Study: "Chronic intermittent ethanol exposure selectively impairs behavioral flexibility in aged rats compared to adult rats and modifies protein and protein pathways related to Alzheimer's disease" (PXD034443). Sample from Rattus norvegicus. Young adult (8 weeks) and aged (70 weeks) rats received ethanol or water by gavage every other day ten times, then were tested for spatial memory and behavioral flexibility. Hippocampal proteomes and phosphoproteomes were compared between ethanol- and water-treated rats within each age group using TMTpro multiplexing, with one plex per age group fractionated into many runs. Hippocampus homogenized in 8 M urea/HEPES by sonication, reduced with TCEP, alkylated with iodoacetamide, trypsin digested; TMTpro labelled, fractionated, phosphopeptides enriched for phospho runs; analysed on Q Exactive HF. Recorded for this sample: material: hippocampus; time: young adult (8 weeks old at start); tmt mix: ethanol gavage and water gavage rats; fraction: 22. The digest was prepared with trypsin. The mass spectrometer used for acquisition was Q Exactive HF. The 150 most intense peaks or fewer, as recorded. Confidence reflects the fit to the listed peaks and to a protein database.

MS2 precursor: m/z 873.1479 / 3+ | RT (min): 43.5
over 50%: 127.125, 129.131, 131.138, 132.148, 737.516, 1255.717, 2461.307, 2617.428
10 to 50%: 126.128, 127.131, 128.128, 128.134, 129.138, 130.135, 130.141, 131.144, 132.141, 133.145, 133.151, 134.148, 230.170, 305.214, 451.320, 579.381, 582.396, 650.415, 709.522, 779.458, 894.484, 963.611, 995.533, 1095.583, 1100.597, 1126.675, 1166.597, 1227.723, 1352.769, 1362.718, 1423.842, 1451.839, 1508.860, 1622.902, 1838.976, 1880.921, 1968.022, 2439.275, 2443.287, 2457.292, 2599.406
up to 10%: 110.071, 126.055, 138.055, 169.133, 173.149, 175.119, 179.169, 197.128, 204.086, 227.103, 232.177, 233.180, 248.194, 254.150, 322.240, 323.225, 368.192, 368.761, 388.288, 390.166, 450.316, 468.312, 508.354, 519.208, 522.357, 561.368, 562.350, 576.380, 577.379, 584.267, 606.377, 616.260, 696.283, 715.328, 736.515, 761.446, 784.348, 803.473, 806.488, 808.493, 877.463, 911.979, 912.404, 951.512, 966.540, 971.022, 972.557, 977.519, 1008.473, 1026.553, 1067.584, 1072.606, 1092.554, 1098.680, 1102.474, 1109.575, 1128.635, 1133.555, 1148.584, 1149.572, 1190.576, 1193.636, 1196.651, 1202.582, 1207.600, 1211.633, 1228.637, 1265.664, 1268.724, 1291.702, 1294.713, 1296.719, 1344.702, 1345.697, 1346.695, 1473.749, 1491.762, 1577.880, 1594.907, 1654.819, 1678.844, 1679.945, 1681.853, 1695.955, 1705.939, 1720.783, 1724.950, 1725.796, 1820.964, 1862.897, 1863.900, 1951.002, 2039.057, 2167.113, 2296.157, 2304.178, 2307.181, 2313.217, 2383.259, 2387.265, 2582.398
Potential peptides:
1. (+304.21)-K(+304.21)PEYEPVGNTDEAQK(+304.21) | 99%
Formula: C97[13C]21H188N22[15N]6O37
Calculated monoisotopic mass: 2616.4217 Da
Precursor error: +0.1 ppm
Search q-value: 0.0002
Peak annotations:
126.128	reporter
127.125	reporter
127.131	reporter
128.128	reporter
128.134	reporter
129.131	reporter
129.138	reporter
130.135	reporter
130.141	reporter
131.138	reporter
131.144	reporter
132.141	reporter
132.148	reporter
133.145	reporter
133.151	reporter
134.148	reporter
169.133	int PV-28
197.128	int PV
227.103	int PE
254.150	int PVG
305.214	cleaved tag
368.192	int PVGN
390.166	int PEY
451.320	y1
519.208	int PEYE
561.368	y2-18
562.350	y2-17
579.381	y2
584.267	int PVGNTD
616.260	int PEYEP
650.415	y3
709.522	a1
715.328	int PEYEPV
737.516	b1
761.446	y4-18
779.458	y4
877.463	y5-17
894.484	y5
963.611	b3
977.519	y6-18
995.533	y6
1092.554	y7-17
1098.680	a4
1109.575	y7
1126.675	b4
1148.584	y8-18
1149.572	y8-17
1166.597	y8
1227.723	a5
1255.717	b5
1265.664	y9
1344.702	y10-18
1345.697	y10-18 iso1
1346.695	y10-18 iso2
1352.769	b6
1362.718	y10
1423.842	a7
1451.839	b7
1473.749	y11-18
1491.762	y11
1508.860	b8
1594.907	a9
1622.902	b9
1654.819	y12
1705.939	b10-18
1820.964	b11-18
1838.976	b11
1862.897	y14-18
1863.900	y14-18 iso1
1880.921	y14
1951.002	b12-17
1968.022	b12
2039.057	b13
2167.113	b14
2617.428	parent